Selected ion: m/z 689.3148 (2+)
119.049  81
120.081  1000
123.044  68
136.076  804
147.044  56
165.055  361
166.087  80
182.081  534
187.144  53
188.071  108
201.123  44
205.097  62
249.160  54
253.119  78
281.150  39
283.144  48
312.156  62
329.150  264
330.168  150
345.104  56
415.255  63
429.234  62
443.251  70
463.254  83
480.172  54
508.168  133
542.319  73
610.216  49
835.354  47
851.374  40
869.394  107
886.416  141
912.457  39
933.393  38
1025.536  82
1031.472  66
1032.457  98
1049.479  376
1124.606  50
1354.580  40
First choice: LTDLVDDNYFY
Match probability: 99%
Other candidates: none found
Elemental formula: C64H88N12O22
Error: +1.0 ppm
Share of listed intensity explained: 72%
Backbone bonds with an ion: 6 of 10
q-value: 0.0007
Source protein: Pre-mRNA-processing-splicing factor 8 (PRPF8, Q6P2Q9)
Protein positions: 246-256
Species: Homo sapiens
Order not fixed by the main ion series: L1-D3, D6-N8
Fragment assignments: 182.08 y1; 329.15 y2; 330.17 b3; 443.25 b4; 542.32 b5; 886.42 b8; 1049.48 b9; 312.16 b3-H2O; 869.39 b8-NH3; 1031.47 b9-H2O; 1032.46 b9-NH3; 187.14 a2; 415.26 a4; 345.10 internal DDN; 429.23 internal TDLV; 508.17 internal DDNY; 120.08 immonium F; 136.08 immonium Y

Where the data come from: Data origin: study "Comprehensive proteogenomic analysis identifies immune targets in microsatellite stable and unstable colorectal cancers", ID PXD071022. Origin (species): Homo sapiens. Sample details: material: primary tumor tissue (colon); clinical group: colorectal adenocarcinoma; extract: HLA class I peptides (W6/32 immunoprecipitation). Prep note: protease digestion skipped. Instrument for these spectra: Orbitrap Ascend.